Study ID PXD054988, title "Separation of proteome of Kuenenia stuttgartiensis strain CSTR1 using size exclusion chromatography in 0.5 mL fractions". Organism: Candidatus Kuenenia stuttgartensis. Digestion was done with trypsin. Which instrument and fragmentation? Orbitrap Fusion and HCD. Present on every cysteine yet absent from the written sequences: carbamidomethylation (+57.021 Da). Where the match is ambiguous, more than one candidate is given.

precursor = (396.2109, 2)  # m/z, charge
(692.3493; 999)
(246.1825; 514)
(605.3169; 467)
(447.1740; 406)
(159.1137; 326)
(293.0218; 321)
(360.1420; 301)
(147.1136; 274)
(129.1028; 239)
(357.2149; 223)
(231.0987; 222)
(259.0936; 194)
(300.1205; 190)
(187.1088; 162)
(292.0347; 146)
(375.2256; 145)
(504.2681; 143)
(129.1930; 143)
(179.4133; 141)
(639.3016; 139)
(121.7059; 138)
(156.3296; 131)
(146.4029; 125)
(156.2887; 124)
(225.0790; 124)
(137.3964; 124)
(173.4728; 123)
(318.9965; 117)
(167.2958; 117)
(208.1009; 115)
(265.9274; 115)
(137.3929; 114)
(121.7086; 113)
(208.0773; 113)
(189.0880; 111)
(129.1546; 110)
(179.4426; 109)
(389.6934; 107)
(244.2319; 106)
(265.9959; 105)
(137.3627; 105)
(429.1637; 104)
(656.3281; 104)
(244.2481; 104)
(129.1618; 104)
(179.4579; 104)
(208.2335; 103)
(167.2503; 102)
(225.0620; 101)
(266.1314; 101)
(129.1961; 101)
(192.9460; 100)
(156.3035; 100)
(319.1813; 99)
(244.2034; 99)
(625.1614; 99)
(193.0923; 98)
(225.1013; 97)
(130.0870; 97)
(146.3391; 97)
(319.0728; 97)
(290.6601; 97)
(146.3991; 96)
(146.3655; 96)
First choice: VSTEEVK (almost certain, 99%)
Modifications: none; Monoisotopic mass: 790.4072 Da; Precursor mass error: -0.0 ppm; Matched intensity: 41%; Bond coverage: 6 of 6; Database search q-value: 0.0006; Observed mass: 790.407 Da; Residues whose order the peaks leave open: none
Assignments: y1-H2O 129.10; y1-NH3 130.09; y1 147.11; a2 159.11; b2 187.11; y2 246.18; y3-H2O 357.21; TEE internal 360.14; y3 375.23; STEE internal 447.17; y4 504.27; y5 605.32; y6 692.35